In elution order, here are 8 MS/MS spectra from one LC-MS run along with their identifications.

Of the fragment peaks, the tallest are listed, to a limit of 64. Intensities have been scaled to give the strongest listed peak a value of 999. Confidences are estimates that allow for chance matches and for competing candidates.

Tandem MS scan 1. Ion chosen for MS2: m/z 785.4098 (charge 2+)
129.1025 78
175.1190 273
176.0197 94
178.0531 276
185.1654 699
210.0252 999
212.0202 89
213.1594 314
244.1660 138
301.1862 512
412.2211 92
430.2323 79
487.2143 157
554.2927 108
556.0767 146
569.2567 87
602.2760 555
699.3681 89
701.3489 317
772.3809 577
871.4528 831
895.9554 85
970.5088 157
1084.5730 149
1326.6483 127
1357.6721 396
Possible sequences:
1. VLSDANVVAVGDEPGK - 0.99
Modified residues: none
Taxon: Pseudomonas aeruginosa
Observed mass: 1568.805 Da
Matched peaks: 871.4528 -> y9, 185.1654 -> a2, 772.3809 -> y8, 602.2760 -> y6, 301.1862 -> y3, 1357.6721 -> y14, 701.3489 -> y7, 213.1594 -> b2, 970.5088 -> y10, 1084.5730 -> y11, 412.2211 -> y4-H2O, 699.3681 -> b7, 430.2323 -> y4, 129.1025 -> y1-H2O

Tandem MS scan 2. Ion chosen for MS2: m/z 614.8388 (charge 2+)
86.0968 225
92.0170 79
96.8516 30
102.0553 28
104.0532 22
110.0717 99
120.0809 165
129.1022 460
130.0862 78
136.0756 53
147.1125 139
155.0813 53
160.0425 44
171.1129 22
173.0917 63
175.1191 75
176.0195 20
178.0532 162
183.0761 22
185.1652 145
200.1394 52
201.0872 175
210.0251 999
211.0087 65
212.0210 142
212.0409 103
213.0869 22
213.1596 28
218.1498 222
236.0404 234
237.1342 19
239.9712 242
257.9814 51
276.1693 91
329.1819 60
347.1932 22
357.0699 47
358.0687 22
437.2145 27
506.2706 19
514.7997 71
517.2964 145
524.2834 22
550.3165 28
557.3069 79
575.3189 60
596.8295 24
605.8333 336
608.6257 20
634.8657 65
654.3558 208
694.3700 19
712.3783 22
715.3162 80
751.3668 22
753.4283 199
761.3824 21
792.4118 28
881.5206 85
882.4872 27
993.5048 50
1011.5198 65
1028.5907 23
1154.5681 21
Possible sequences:
1. EAFKVHGIEAK - 0.99
Modified residues: none
Taxon: Pseudomonas aeruginosa
Observed mass: 1227.663 Da
Matched peaks: 129.1022 -> y1-H2O, 605.8333 -> parent-H2O++, 86.0968 -> Imm-L/I, 218.1498 -> y2, 654.3558 -> y6, 753.4283 -> y7, 201.0872 -> b2, 120.0809 -> Imm-F, 517.2964 -> y5, 147.1125 -> y1, 110.0717 -> Imm-H, 276.1693 -> int(FK), 881.5206 -> y8, 557.3069 -> b5-H2O, 130.0862 -> y1-NH3, 514.7997 -> y9++, 1011.5198 -> b9, 173.0917 -> a2, 575.3189 -> b5, 329.1819 -> y3-H2O, 200.1394 -> y2-H2O, 993.5048 -> b9-H2O, 550.3165 -> y10++, 102.0553 -> a1, 882.4872 -> b8, 437.2145 -> int(HGIE), 1028.5907 -> y9, 171.1129 -> int(GI), 183.0761 -> b2-H2O, 712.3783 -> b6, 347.1932 -> y3, 237.1342 -> int(VH), 694.3700 -> b6-H2O, 506.2706 -> b9++

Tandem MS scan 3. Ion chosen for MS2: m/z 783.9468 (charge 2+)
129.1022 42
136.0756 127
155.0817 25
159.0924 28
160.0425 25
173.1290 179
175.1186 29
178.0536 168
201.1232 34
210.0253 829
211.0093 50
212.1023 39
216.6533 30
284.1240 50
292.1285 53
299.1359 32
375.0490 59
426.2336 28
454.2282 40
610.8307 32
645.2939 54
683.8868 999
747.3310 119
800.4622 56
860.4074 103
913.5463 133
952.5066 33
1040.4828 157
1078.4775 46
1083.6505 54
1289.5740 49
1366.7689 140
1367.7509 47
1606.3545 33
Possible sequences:
1. TVPGEGLIIRPSAEK - 0.90
Modified residues: none
Taxon: Pseudomonas aeruginosa
Observed mass: 1565.879 Da
Matched peaks: 683.8868 -> y13++, 173.1290 -> a2, 1366.7689 -> y13, 913.5463 -> y8, 800.4622 -> y7, 1083.6505 -> y10, 284.1240 -> int(PGE), 129.1022 -> y1-H2O, 454.2282 -> int(PGEGL), 201.1232 -> b2, 155.0817 -> int(PG)

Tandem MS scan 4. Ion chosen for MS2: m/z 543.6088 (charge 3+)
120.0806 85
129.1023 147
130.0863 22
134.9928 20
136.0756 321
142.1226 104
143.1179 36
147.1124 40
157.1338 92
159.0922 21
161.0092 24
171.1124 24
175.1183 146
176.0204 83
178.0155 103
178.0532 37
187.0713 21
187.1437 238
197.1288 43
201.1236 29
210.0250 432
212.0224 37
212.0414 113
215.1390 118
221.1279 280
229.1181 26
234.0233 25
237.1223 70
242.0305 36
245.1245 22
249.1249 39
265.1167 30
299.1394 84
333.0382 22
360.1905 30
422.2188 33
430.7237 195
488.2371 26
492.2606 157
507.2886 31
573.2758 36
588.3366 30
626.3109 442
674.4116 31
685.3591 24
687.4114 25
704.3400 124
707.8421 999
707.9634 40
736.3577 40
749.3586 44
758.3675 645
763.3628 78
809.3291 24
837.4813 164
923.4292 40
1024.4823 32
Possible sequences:
1. ITYYLDRPDVMSR - 0.99
Modified residues: none
Taxon: Pseudomonas aeruginosa
Observed mass: 1627.805 Da
Matched peaks: 707.8421 -> y11++, 758.3675 -> y12++, 626.3109 -> y10++, 136.0756 -> Imm-Y, 187.1437 -> a2, 430.7237 -> y7++, 492.2606 -> y4, 175.1183 -> y1, 704.3400 -> y6, 215.1390 -> b2, 237.1223 -> int(TY-CO), 749.3586 -> y12-H2O++, 197.1288 -> b2-H2O, 360.1905 -> b3-H2O, 265.1167 -> int(TY), 201.1236 -> int(LD-CO), 229.1181 -> int(LD), 488.2371 -> y8++, 245.1245 -> y2-NH3

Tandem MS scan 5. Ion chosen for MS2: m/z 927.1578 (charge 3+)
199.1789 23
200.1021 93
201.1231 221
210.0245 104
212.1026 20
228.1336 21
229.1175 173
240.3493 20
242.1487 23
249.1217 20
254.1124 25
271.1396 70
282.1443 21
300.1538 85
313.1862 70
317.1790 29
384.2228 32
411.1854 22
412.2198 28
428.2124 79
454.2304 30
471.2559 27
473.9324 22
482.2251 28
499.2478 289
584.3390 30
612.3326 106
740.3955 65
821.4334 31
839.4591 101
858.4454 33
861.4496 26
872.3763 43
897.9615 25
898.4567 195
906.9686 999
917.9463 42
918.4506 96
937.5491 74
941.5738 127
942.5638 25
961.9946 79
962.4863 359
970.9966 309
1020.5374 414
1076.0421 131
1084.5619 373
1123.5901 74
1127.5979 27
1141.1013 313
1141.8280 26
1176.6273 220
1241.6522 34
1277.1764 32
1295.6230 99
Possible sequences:
1. DIAQALQVQPPFQSEADVQAQIARR - 0.90
Modified residues: none
Taxon: Pseudomonas aeruginosa
Observed mass: 2778.452 Da
Matched peaks: 906.9686 -> y16++, 1020.5374 -> y18++, 1084.5619 -> y19++, 962.4863 -> y17-NH3++, 1141.1013 -> y20++, 970.9966 -> y17++, 499.2478 -> b5, 201.1231 -> a2, 1176.6273 -> y21++, 898.4567 -> y16-NH3++, 229.1175 -> b2, 1076.0421 -> y19-NH3++, 612.3326 -> b6, 839.4591 -> b8, 200.1021 -> int(AQ), 300.1538 -> b3, 961.9946 -> y17-H2O++, 428.2124 -> b4, 271.1396 -> int(AQA), 313.1862 -> int(IAQ), 740.3955 -> b7, 858.4454 -> y15++, 384.2228 -> int(IAQA), 584.3390 -> a6, 482.2251 -> b5-NH3, 471.2559 -> a5, 897.9615 -> y16-H2O++, 242.1487 -> int(LQ), 411.1854 -> b4-NH3, 282.1443 -> b3-H2O, 228.1336 -> int(QV)

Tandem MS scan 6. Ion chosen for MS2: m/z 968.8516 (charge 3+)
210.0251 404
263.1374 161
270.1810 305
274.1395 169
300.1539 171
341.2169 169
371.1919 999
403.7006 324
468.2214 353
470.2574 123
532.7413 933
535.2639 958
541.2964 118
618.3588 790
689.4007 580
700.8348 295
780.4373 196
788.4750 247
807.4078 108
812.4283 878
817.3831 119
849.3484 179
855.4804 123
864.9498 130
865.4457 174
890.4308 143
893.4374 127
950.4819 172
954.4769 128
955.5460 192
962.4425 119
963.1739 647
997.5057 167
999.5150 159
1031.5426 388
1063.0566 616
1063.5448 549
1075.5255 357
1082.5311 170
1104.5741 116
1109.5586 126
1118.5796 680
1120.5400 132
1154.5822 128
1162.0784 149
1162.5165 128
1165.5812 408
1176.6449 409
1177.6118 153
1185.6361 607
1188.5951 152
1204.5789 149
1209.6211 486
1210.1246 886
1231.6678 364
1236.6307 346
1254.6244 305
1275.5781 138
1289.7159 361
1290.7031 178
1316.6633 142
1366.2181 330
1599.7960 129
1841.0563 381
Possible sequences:
1. GIVAEPGRPVAELPLLLDEERDC(cam)LSR - 0.90
Modified residues: carbamidomethylation on C23
Taxon: Pseudomonas aeruginosa
Observed mass: 2903.533 Da
Matched peaks: 535.2639 -> y4, 532.7413 -> y8++, 1210.1246 -> y21-NH3++ isotope, 963.1739 -> parent-NH3+++, 1063.0566 -> y18++, 1185.6361 -> b22++, 1209.6211 -> y21-NH3++, 1176.6449 -> b12, 1841.0563 -> b18, 1289.7159 -> b13, 468.2214 -> y7++, 403.7006 -> y6++, 270.1810 -> b3, 780.4373 -> b8, 865.4457 -> y14++ isotope, 300.1539 -> int(VAE), 341.2169 -> b4, 1275.5781 -> y10-NH3, 864.9498 -> y14++, 470.2574 -> b5

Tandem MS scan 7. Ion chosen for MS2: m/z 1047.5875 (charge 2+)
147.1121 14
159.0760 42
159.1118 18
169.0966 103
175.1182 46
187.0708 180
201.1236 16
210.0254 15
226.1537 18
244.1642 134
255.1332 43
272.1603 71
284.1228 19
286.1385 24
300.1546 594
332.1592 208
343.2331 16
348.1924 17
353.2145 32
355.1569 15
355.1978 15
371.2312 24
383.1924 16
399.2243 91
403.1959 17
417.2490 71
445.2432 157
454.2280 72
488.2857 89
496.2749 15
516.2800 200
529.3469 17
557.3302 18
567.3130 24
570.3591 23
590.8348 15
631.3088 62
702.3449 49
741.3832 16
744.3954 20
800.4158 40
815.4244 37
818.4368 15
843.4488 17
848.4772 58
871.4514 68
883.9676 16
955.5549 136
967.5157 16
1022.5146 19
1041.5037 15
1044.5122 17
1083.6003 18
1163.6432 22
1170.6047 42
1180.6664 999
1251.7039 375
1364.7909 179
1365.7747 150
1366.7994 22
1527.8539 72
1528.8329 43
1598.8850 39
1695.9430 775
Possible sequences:
1. DALVPAYLAPQPLSELLQR - 0.99
Modified residues: none
Taxon: Pseudomonas aeruginosa
Observed mass: 2093.160 Da
Matched peaks: 1180.6664 -> y10, 1695.9430 -> y15, 300.1546 -> b3, 1251.7039 -> y11, 332.1592 -> int(PAY), 516.2800 -> int(PAYLA), 187.0708 -> b2, 1364.7909 -> y12, 445.2432 -> int(PAYL), 955.5549 -> y8, 169.0966 -> int(PA), 399.2243 -> b4, 1527.8539 -> y13, 272.1603 -> a3, 848.4772 -> y15++, 175.1182 -> y1, 159.0760 -> a2, 1598.8850 -> y14, 567.3130 -> b6, 371.2312 -> a4, 1163.6432 -> y10-NH3, 1083.6003 -> y9, 529.3469 -> y4, 348.1924 -> int(AYL), 843.4488 -> b8, 201.1236 -> int(LS), 590.8348 -> y10++, 496.2749 -> b5

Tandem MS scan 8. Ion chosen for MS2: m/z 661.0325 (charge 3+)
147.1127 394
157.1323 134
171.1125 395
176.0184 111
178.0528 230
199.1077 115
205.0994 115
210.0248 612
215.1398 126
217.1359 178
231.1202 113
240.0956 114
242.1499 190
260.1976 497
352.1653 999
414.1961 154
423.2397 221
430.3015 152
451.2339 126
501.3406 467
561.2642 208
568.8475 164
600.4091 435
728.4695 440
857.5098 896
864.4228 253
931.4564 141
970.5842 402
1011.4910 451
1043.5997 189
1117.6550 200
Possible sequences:
1. FGFVPTSGAFLEQVAAVIK - 0.99
Modified residues: none
Taxon: Pseudomonas aeruginosa
Observed mass: 1980.076 Da
Matched peaks: 352.1653 -> b3, 857.5098 -> y8, 260.1976 -> y2, 501.3406 -> y5, 1011.4910 -> b10, 728.4695 -> y7, 600.4091 -> y6, 970.5842 -> y9, 171.1125 -> int(VA), 147.1127 -> y1, 864.4228 -> b9, 423.2397 -> a4, 561.2642 -> int(PTSGAF), 1117.6550 -> y10, 242.1499 -> int(VAA), 414.1961 -> int(PTSGA), 430.3015 -> y4, 451.2339 -> b4, 205.0994 -> b2, 199.1077 -> int(PT)

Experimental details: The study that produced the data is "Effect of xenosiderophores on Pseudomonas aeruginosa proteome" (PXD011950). Organism(s): Pseudomonas aeruginosa PAO1. The sample: strain: PAO1; material: cell lysate; medium: iron-starvation medium. Proteins were cut into peptides with trypsin. MS used: Q Exactive.